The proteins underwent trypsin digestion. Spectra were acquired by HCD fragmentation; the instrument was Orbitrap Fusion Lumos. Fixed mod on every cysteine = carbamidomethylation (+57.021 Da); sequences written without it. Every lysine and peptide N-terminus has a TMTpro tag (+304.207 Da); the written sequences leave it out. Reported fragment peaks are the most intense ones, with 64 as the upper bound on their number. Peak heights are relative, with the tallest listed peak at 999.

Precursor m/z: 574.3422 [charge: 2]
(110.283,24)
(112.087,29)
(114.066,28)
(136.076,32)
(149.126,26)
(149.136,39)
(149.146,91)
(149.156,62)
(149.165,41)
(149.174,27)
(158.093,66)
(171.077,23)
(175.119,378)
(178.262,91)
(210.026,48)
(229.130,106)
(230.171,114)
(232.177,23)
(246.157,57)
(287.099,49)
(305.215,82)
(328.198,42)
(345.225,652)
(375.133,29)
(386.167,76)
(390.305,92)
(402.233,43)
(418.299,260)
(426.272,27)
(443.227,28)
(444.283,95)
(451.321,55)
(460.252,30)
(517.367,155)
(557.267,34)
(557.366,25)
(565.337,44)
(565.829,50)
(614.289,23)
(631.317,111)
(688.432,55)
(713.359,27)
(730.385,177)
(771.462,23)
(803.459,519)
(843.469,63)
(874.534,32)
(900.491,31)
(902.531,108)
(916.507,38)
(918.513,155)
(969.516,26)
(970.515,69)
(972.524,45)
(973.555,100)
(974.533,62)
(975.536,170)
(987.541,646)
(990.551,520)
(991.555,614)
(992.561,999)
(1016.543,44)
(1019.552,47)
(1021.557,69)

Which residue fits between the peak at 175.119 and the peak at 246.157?
The difference is 71.038, which corresponds to alanine (A), residue mass 71.037.

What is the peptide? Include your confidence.
LVGNDVAR
Probability correct: 0.99

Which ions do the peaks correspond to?
112.087  imm(R-NH3)
158.093  y1-NH3
175.119  y1
229.130  y2-NH3
246.157  y2
287.099  int GND
305.215  whole tag
328.198  y3-NH3
345.225  y3
386.167  int VGND
390.305  a1
418.299  b1
443.227  y4-NH3
460.252  y4
517.367  b2
557.267  y5-NH3
565.337  prec-H2O++
565.829  prec-NH3++
614.289  y6-NH3
631.317  y6
688.432  b4
713.359  y7-NH3
730.385  y7
803.459  b5
874.534  a6
902.531  b6

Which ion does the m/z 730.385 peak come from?
m/z 730.385 is assigned as y7, that is, the last 7 residues (VGNDVAR), charge 1+.

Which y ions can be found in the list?
y1, y2, y3, y4, y6 and y7.